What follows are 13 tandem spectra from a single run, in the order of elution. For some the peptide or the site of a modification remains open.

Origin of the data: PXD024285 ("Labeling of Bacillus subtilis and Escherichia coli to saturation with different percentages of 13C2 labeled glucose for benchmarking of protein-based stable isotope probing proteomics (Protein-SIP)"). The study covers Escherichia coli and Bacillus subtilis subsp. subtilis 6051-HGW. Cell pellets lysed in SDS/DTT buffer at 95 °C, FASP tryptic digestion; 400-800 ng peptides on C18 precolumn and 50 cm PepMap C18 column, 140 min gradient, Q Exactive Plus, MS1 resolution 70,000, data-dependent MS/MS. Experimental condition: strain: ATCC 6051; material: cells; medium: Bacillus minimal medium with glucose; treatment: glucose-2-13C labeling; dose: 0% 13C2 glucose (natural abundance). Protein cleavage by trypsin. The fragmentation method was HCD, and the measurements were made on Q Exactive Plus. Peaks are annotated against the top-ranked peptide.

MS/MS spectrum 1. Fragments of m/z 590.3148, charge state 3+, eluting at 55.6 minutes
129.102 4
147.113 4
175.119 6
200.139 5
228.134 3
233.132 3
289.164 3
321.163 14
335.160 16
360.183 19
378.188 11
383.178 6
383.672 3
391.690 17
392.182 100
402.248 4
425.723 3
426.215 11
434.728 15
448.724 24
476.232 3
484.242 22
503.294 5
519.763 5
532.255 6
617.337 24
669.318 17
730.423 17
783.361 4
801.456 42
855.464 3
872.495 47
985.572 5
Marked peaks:
y1-H2O	129.102
y1	147.113
internal-KA	200.139
internal-IN	228.134
y5++	335.160
y6-H2O++	383.178
y6-NH3++	383.672
y6++	392.182
y7++	448.724
y8++	484.242
y5	669.318
y6	783.361
Match: NFKNKAVAINELIEK and a calcium ion in place of two protons (+37.947 Da), position not fixed by the fragments
Estimated confidence: 15%
Other candidates: HDTVLRDIRNLDSSK [10%]; another sequence or form [75%]
More than one peptide fits the precursor and some of the fragments.
Observed mass: 1767.923 Da

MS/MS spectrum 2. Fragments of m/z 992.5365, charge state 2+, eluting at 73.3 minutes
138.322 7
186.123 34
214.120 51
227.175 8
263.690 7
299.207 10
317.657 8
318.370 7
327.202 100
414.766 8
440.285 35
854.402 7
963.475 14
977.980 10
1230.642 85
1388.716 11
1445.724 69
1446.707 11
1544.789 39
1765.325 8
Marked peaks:
a2	186.123
b2	214.120
internal-II	227.175
a3	299.207
b3	327.202
b4	440.285
y9	963.475
y12	1230.642
y14	1388.716
y15	1445.724
y16	1544.789
Match: NVIIVGGTPAVSSNTAN[+0.9840]QIK
Estimated confidence: 45%
Other candidates: NVIIVGGTPAVSSN[+0.9840]TANQIK [40%]; another sequence or form [15%]
Too few site-determining ions to place the modification firmly.
Observed mass: 1983.058 Da

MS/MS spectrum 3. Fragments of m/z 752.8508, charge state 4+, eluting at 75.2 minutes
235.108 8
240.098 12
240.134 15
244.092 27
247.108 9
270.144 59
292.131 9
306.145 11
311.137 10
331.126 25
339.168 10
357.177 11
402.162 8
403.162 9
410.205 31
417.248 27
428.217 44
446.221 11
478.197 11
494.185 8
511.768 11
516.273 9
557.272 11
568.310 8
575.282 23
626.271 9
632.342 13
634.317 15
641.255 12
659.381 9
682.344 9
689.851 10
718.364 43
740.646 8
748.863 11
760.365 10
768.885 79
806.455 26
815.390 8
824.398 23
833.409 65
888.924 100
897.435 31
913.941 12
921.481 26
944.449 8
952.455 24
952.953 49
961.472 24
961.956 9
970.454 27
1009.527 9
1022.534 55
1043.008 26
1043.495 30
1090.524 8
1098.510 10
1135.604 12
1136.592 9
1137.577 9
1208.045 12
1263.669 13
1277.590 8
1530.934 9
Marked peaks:
internal-FS	235.108
internal-DQ	244.092
b3-H2O	270.144
internal-QY	292.131
internal-SAF	306.145
internal-SDQ	331.126
b4-H2O	357.177
internal-TGDQ	402.162
y4	417.248
b5-H2O	428.217
b5	446.221
internal-FSDQ	478.197
internal-SDQY	494.185
y9++	511.768
y10++	568.310
b6-H2O	575.282
y11++	632.342
y6	659.381
y12++	689.851
y13++	718.364
y14-NH3++	760.365
y14++	768.885
y7	806.455
y15-H2O++	824.398
y15++	833.409
y16-NH3++	888.924
y16++	897.435
y8	921.481
y17-H2O++	952.455
y17-NH3++	952.953
y17++	961.472
y9	1022.534
y18++	1043.008
y19-NH3++	1098.510
y10	1135.604
y21++	1208.045
y11	1263.669
Match: STVSAFSDQYQQETGDQLTDFNKGNVK selected as M+1
Estimated confidence: 60%
Other candidates: STVSAFSDQYQ[+0.9840]QETGDQLTDFNKGNVK [20%]; STVSAFSDQ[+0.9840]YQQETGDQLTDFNKGNVK [15%]
Either deamidation, or the instrument picked a heavier isotope.
Observed mass: 3007.374 Da (M+1 peak)

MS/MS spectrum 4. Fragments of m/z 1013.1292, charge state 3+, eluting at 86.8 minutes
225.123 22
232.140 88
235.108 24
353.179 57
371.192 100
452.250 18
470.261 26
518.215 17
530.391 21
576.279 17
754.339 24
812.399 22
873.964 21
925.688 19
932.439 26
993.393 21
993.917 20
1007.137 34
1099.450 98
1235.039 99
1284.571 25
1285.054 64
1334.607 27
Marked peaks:
b2-H2O	225.123
y2	232.140
b3-H2O	353.179
b3	371.192
b4-H2O	452.250
b4	470.261
y5	576.279
y7	812.399
prec-H2O+++	1007.137
y20++	1099.450
y23++	1235.039
y24++	1284.571
b12-H2O	1334.607
Match: EIQVVSAIPDDFTDNSQGSAIHVTQDGR + a calcium ion in place of two protons (+37.947 Da) (site open)
Estimated confidence: 40%
Other candidates: another sequence or form [60%]
Observed mass: 3036.366 Da

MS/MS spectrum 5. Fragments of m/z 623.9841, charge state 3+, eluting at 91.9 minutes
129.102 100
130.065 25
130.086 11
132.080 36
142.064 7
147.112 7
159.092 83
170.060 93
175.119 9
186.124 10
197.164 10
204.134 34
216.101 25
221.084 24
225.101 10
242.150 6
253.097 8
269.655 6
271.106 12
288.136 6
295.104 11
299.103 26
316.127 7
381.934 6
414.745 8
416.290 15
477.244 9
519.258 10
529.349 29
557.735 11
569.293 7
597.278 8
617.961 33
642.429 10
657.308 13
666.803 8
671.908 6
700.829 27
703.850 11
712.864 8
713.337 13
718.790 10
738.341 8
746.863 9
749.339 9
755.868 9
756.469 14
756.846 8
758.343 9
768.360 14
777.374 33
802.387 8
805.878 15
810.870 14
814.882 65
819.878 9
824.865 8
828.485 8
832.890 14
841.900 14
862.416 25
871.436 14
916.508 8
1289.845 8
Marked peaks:
y1	175.119
internal-IGA	242.150
y10++	519.258
y5	529.349
b10++	557.735
y6	642.429
y13++	700.829
y14-H2O++	749.339
y7	756.469
y14++	758.343
y15-H2O++	805.878
y15++	814.882
y16-H2O++	862.416
y16++	871.436
Match: KLLDYAEAGDNIGALLR and a calcium ion in place of two protons (+37.947 Da), position not fixed by the fragments
Estimated confidence: 90%
Observed mass: 1868.930 Da

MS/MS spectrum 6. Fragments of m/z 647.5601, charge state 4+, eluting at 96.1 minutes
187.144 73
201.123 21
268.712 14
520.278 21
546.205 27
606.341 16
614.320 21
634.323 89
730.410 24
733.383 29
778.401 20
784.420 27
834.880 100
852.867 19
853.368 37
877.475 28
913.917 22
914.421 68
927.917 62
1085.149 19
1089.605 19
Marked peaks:
y4	520.278
b5	614.320
y5	634.323
y6	733.383
b7	784.420
b16++	834.880
y15++	852.867
y15++ M+1	853.368
b17++	927.917
Match: LKNEEIGVGFNAATGEWVNMIEK, carrying a calcium ion in place of two protons (+37.947 Da) at an undetermined site
Estimated confidence: 40%
Other candidates: another sequence or form [60%]
Observed mass: 2586.211 Da

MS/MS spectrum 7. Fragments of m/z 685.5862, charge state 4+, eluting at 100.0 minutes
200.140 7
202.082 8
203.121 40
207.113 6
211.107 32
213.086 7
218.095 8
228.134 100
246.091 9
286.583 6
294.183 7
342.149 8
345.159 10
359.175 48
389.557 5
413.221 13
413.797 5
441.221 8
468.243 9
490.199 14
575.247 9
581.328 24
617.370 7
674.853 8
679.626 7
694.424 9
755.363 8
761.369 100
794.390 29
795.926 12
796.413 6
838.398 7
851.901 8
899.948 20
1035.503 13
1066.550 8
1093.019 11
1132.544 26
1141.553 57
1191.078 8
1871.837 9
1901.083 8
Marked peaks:
a2	200.140
b2-NH3	211.107
internal-PD	213.086
internal-NM-CO	218.095
b2	228.134
internal-NM	246.091
y2	294.183
b3-NH3	342.149
internal-NMV	345.159
b3	359.175
b4-NH3	441.221
y4	468.243
y5	581.328
y12++	674.853
y6	694.424
y21+++	761.369
y22+++	794.390
y14++	795.926
y19++	1035.503
y9	1066.550
y20++	1093.019
y21-H2O++	1132.544
y21++	1141.553
y22++	1191.078
Match: LNMVPDAAEAVIEGPKNEEILSSFK + a calcium ion in place of two protons (+37.947 Da) (site open)
Estimated confidence: 90%
Observed mass: 2738.316 Da

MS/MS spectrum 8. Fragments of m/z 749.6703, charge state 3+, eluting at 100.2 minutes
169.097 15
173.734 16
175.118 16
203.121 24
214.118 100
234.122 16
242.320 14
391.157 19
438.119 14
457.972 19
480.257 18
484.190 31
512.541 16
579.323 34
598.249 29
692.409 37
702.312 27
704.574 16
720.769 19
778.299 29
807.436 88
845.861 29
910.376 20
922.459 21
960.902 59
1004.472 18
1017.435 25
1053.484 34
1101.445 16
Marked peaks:
y1	175.118
b3	214.118
y4	480.257
y5	579.323
y6	692.409
y19+++	702.312
y7	807.436
y15++	845.861
y16++	910.376
y8	922.459
y17++	960.902
y18++	1017.435
y9	1053.484
Match: AAALTEADADLNMDDIVAYAR with a potassium ion in place of a proton (+37.956 Da) (unlocalised)
Estimated confidence: 90%
Observed mass: 2245.989 Da

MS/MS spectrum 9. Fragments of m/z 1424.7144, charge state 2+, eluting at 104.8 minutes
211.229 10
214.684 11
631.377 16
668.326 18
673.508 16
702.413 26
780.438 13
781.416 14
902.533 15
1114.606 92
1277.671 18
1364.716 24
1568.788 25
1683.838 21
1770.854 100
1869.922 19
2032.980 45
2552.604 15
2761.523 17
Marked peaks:
y7	631.377
y8	702.413
y10	902.533
y12	1114.606
y13	1277.671
y14	1364.716
y16	1568.788
y17	1683.838
y18	1770.854
y19	1869.922
y20	2032.980
Match: LNLSTSTVYVSN[+0.9840]GFSYPDSIAGATLAAK
Estimated confidence: 90%
Modifications: deamidation on N12
Molecular formula: C127H198N30O44
Calculated monoisotopic mass: 2847.4178 Da
Precursor error: -1.3 ppm
Intensity explained: 78%
Bond coverage: 11 of 27
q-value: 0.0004
Observed mass: 2847.414 Da

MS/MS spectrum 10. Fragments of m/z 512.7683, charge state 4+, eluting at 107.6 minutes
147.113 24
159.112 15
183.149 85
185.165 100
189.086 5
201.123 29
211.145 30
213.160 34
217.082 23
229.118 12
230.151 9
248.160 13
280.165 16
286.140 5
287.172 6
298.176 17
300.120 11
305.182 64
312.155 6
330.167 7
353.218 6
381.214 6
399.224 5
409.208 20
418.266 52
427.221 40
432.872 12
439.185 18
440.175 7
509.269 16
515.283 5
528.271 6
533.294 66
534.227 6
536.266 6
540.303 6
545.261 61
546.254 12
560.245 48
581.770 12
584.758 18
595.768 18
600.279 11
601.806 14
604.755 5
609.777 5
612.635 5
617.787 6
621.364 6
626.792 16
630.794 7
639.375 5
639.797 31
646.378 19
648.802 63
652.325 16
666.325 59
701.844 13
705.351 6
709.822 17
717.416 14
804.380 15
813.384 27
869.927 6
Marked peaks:
y1	147.113
internal-PI-CO	183.149
a2	185.165
internal-SE-CO	189.086
y4-NH3++	201.123
internal-PI	211.145
b2	213.160
internal-SE	217.082
internal-ID	229.118
y2-H2O	230.151
y2	248.160
internal-PIS-H2O	280.165
internal-DIG	286.140
y3-H2O	287.172
internal-PIS	298.176
y3	305.182
internal-ISE-H2O	312.155
internal-ISE	330.167
internal-IDIG	399.224
y4	418.266
internal-PISE	427.221
y5-H2O	515.283
y5	533.294
internal-PISEI	540.303
y11++	600.279
b6-H2O	621.364
b6	639.375
y12-H2O++	639.797
y6	646.378
y12++	648.802
y13++	705.351
y7	717.416
y15-H2O++	804.380
y15++	813.384
y16++	869.927
Match: IVPISEIPSDLEAIDIGTK plus a calcium ion in place of two protons (+37.947 Da), site not determined
Estimated confidence: 90%
Observed mass: 2047.044 Da

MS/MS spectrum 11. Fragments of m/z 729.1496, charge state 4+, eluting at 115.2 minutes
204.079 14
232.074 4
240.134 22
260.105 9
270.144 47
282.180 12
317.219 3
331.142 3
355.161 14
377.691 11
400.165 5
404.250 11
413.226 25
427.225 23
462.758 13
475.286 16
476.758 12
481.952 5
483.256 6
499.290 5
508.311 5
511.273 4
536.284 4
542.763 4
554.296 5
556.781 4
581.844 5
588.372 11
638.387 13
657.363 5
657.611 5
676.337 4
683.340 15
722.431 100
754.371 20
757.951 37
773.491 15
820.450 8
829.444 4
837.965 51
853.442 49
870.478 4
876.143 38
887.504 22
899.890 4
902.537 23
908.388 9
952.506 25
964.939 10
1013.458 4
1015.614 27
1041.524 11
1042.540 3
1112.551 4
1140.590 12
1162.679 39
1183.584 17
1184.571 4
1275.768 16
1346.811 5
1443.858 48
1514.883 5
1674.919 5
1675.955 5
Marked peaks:
internal-C[+57.0215]A-CO	204.079
internal-C[+57.0215]A	232.074
internal-PAA	240.134
internal-VC[+57.0215]	260.105
b3-H2O	270.144
internal-IPA	282.180
y3	317.219
internal-VC[+57.0215]A	331.142
internal-PAAD	355.161
internal-C[+57.0215]APA	400.165
y4	404.250
y5	475.286
y13+++	481.952
internal-PAADK	483.256
internal-EK[+57.0215]LA	499.290
y9++	508.311
internal-PAADKA	554.296
y10++	581.844
y6	588.372
y11++	638.387
y25++++	657.363
y25++++ M+1	657.611
y13++	722.431
y14++	757.951
y7	773.491
y15-NH3++	829.444
y15++	837.965
y25+++	876.143
y16++	887.504
y8	902.537
y9	1015.614
b11	1041.524
b12	1140.590
y10	1162.679
y11	1275.768
y12	1346.811
y13	1443.858
y14	1514.883
y15	1674.919
Match: SSIPAADKAEAVVC[+57.0215]APALFLEK[+57.0215]LASAVK
Estimated confidence: 90%
Modifications: carbamidomethylation on C14 and carbamidomethylation on K22
Molecular formula: C130H217N33O40S
Calculated monoisotopic mass: 2912.5681 Da
Precursor error: +0.4 ppm
Intensity explained: 71%
Bond coverage: 16 of 27
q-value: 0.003
Observed mass: 2912.569 Da

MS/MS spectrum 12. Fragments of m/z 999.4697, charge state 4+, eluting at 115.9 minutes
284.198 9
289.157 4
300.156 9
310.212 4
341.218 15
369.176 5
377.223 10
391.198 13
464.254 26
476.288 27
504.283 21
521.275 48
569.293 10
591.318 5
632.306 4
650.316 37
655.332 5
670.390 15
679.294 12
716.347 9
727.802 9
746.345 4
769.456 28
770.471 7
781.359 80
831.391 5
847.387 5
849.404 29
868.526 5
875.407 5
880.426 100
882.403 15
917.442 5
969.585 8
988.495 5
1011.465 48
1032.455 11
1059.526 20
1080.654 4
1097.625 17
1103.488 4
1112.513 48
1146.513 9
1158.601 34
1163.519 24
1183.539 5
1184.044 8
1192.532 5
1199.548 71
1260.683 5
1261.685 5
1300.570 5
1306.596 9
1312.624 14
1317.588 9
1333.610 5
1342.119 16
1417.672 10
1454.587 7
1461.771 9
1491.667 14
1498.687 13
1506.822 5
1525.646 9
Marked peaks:
b3	284.198
internal-IDA	300.156
internal-PLV	310.212
b4	341.218
y3	377.223
y4	464.254
a5	476.288
b5	504.283
y5	521.275
internal-PLVSGD	569.293
b6	591.318
y6-H2O	632.306
y6	650.316
y7	781.359
b8-H2O	831.391
b8	849.404
y8	880.426
y9	1011.465
b10	1059.526
y10	1112.513
b11	1158.601
b23-H2O++	1183.539
b23-NH3++	1184.044
b23++	1192.532
y11	1199.548
b25++	1306.596
y12	1312.624
b26-NH3++	1333.610
b26++	1342.119
b14	1417.672
y14	1498.687
Match: GILGYSEEPLVSGDYN[+0.9840]GNKNSSTIDALSTMVMEGSMVK
Estimated confidence: 55%
Other candidates: GILGYSEEPLVSGDYNGNKN[+0.9840]SSTIDALSTMVMEGSMVK [10%]; GILGYSEEPLVSGDYNGN[+0.9840]KNSSTIDALSTMVMEGSMVK [10%]; another sequence or form [25%]
Too few site-determining ions to place the modification firmly.
Observed mass: 3993.850 Da

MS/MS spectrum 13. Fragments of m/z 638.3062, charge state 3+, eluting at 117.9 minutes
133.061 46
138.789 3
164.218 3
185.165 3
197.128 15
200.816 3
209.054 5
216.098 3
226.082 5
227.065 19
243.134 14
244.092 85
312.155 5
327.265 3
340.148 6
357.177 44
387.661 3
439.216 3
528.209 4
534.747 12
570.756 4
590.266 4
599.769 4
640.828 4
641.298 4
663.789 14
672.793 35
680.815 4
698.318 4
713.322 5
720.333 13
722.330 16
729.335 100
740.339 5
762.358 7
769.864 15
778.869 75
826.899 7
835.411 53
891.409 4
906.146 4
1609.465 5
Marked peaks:
internal-VP	197.128
a2	216.098
b2-H2O	226.082
b2-NH3	227.065
y2-H2O	243.134
b2	244.092
b3-NH3	340.148
b3	357.177
b4-NH3	439.216
y11++	680.815
y12-H2O++	720.333
y12++	729.335
b13++	762.358
y13-H2O++	769.864
y13++	778.869
y14++	835.411
b15++	891.409
Match: DQLVPFMEGLLNKEEI with a calcium ion in place of two protons (+37.947 Da) (unlocalised)
Estimated confidence: 40%
Other candidates: another sequence or form [60%]
Observed mass: 1911.897 Da